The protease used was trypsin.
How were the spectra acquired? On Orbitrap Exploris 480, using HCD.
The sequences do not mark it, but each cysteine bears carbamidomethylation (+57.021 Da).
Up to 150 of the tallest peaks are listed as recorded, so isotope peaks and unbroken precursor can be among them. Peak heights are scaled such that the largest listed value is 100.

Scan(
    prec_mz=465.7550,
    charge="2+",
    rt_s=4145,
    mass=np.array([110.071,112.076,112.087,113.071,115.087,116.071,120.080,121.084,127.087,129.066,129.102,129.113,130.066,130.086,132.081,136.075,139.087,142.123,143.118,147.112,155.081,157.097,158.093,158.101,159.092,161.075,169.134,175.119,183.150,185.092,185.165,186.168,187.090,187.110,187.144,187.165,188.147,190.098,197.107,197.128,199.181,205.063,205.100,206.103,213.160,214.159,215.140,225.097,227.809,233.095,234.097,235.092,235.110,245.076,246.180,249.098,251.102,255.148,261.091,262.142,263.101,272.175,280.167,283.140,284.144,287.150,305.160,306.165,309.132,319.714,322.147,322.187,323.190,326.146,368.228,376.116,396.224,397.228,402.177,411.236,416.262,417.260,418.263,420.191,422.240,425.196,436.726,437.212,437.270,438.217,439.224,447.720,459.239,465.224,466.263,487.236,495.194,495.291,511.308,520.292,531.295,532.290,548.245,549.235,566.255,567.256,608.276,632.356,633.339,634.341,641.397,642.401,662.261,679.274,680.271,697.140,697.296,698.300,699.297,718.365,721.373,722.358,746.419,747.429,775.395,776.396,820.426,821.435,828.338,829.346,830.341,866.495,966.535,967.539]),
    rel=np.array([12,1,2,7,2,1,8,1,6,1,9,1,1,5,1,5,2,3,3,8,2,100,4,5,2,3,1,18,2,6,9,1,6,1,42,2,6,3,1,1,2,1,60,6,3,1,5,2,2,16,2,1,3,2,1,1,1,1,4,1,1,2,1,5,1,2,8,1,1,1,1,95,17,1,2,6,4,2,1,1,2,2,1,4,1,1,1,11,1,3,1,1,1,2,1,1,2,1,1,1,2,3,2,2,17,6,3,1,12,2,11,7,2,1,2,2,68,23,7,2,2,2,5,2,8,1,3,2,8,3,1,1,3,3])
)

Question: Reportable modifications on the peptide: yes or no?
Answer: None to report.

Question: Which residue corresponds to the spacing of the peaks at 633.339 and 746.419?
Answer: The observed gap, 113.080, agrees with the residue mass of leucine or isoleucine (L/I), 113.084.

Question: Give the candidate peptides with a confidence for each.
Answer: SPLPVDFR - high

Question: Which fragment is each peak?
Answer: 175.119 -> y1 | 322.187 -> y2 | 437.212 -> y3 | 633.339 -> y5 | 746.419 -> y6 | 422.240 -> y7 2+ | 185.092 -> b2 | 158.093 -> y1-NH3 | 305.160 -> y2-NH3 | 420.191 -> y3-NH3 | 280.167 -> b3-H2O | 157.097 -> a2 | 112.087 -> Imm-R-NH3 | 120.080 -> Imm-F | 129.113 -> Imm-R | 121.084 -> Imm-F isotope | 158.101 -> a2 isotope | 306.165 -> y2-NH3 isotope | 323.190 -> y2 isotope | 438.217 -> y3 isotope | 439.224 -> y3 2nd isotope | 634.341 -> y5 isotope | 747.429 -> y6 isotope

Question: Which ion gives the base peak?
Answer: The peak at m/z 157.097 belongs to a2, i.e. the first 2 residues (SP), charge 1+, minus CO.

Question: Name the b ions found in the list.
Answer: b2.

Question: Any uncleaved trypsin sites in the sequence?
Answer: The peptide contains none.

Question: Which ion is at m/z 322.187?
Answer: What appears at m/z 322.187 is y2, namely the last 2 residues (FR), charge 1+.